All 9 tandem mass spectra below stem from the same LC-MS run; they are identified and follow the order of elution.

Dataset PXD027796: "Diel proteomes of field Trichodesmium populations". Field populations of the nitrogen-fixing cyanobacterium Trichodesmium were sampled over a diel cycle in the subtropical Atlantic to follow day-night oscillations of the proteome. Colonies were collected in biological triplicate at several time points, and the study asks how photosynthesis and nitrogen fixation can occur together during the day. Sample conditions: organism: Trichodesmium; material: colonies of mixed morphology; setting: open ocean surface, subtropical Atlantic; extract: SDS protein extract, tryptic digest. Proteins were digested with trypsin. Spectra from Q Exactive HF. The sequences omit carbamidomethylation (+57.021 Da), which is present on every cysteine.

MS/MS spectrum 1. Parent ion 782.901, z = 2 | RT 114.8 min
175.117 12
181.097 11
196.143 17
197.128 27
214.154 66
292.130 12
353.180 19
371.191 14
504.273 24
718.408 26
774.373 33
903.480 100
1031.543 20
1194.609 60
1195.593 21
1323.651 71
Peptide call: QIEYQGQTISLER - confident, 99%
Chemical formula: C67H109N19O24
Peak annotations: y1 = 175.12; a2 = 214.15; int. YQ = 292.13; b3-H2O = 353.18; b3 = 371.19; y4 = 504.27; y6 = 718.41; y8 = 903.48; y9 = 1031.54; y10 = 1194.61; y11 = 1323.65

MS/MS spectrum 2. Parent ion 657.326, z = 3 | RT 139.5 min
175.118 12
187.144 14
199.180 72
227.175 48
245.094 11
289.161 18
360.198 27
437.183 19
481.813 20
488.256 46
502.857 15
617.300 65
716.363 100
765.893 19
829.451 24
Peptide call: LLYESAPM[Oxidation]GYLVEQAGGR - probable, 90%
Chemical formula: C87H136N22O28S
Peak annotations: y1 = 175.12; a2 = 199.18; b2 = 227.18; int. PM[Oxidation] = 245.09; y3 = 289.16; y4 = 360.20; y5 = 488.26; y6 = 617.30; y7 = 716.36; y8 = 829.45

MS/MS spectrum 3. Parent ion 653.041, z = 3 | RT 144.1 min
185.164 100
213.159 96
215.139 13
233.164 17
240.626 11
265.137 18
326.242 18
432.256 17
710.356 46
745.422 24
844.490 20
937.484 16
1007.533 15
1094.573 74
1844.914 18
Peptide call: IVLVLPEKQENVYLSGR - probable, 90%
Chemical formula: C89H149N23O26
Peak annotations: a2 = 185.16; b2 = 213.16; b3 = 326.24; y4 = 432.26; y12^2 = 710.36; y8 = 937.48

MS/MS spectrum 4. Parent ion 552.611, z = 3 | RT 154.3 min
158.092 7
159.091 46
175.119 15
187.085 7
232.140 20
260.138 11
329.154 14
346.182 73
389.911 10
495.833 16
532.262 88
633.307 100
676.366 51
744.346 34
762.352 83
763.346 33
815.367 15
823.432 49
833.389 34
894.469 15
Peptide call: KLGFTEFAETWNGR - confident, 99%
Chemical formula: C76H110N20O22
Peak annotations: y1-NH3 = 158.09; imm. W = 159.09; y1 = 175.12; y2 = 232.14; y3-NH3 = 329.15; y3 = 346.18; y4 = 532.26; y5 = 633.31; b6 = 676.37; y6-H2O = 744.35; y6 = 762.35; b7 = 823.43; y7 = 833.39; b8 = 894.47

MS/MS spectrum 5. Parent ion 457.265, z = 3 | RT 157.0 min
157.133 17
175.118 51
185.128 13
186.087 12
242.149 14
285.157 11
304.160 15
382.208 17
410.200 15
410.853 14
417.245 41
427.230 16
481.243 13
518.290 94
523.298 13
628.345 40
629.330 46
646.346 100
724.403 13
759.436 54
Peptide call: LAGLNAAIQTIER - confident, 99%
Chemical formula: C59H104N18O19
Peak annotations: a2 = 157.13; y1 = 175.12; b2 = 185.13; int. NA = 186.09; b3 = 242.15; int. GLN = 285.16; y2 = 304.16; y3 = 417.25; y4 = 518.29; y5-H2O = 628.35; y5-NH3 = 629.33; y5 = 646.35; y6 = 759.44

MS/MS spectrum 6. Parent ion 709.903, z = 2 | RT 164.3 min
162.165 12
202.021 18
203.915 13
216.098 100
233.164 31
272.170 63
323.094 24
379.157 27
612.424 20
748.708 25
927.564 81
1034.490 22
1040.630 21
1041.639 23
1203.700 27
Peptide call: TNYLTQSLLLPR - probable, 90%
Chemical formula: C64H107N17O19
Peak annotations: b2 = 216.10; y2 = 272.17; b3 = 379.16; y8 = 927.56; y9 = 1040.63; y9 13C = 1041.64; y10 = 1203.70

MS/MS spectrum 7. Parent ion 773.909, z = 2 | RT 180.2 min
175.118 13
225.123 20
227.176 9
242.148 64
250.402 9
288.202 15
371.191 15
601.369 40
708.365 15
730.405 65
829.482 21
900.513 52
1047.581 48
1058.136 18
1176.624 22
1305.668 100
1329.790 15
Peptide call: LQEEFAVELAELR - confident, 99%
Chemical formula: C69H111N17O23
Peak annotations: y1 = 175.12; b2-NH3 = 225.12; b2 = 242.15; y2 = 288.20; b3 = 371.19; y5 = 601.37; y12-H2O^2 = 708.37; y6 = 730.41; y7 = 829.48; y8 = 900.51; y9 = 1047.58; y10 = 1176.62; y11 = 1305.67

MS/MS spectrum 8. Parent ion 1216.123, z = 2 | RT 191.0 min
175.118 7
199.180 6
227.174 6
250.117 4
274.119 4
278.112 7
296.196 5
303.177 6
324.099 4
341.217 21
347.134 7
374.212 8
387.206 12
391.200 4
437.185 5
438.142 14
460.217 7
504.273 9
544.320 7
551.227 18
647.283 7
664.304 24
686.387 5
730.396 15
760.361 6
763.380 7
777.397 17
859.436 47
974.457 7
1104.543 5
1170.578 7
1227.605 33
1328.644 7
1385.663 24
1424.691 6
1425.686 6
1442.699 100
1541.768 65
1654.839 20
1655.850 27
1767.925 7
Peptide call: LINYCLVVGGTGPLDEWGIAGAR - confident, 99%
Chemical formula: C109H171N29O32S
Peak annotations: y1 = 175.12; a2 = 199.18; b2 = 227.17; y3 = 303.18; b3 = 341.22; y4 = 374.21; int. YCL = 437.19; int. NYC = 438.14; b4 = 504.27; y6 = 544.32; int. INYC = 551.23; b5-NH3 = 647.28; b5 = 664.30; y7 = 730.40; b6-NH3 = 760.36; b6 = 777.40; y8 = 859.44; y9 = 974.46; y17 = 1654.84; y17 13C = 1655.85; y18 = 1767.93

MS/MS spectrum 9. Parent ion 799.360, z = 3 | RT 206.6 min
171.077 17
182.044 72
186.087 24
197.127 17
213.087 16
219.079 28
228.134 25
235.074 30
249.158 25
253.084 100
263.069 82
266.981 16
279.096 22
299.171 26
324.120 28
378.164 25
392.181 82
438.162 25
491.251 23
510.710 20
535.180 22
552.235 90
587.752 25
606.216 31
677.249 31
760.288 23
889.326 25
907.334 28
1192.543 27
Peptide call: DM[Oxidation]SGQAATELTAYLDYVINAM[Oxidation]S - probable, 90%
Chemical formula: C101H158N24O39S2
Peak annotations: int. GQ = 186.09; int. AM[Oxidation] = 219.08; int. IN = 228.13; a2 = 235.07; y2 = 253.08; b2 = 263.07; int. DY = 279.10; int. INA = 299.17; y3 = 324.12; int. DYV = 378.16; int. YLD = 392.18; y4 = 438.16; int. LDYV = 491.25; b5 = 535.18; b6 = 606.22; b7 = 677.25; b8-H2O = 760.29; b9-H2O = 889.33; b9 = 907.33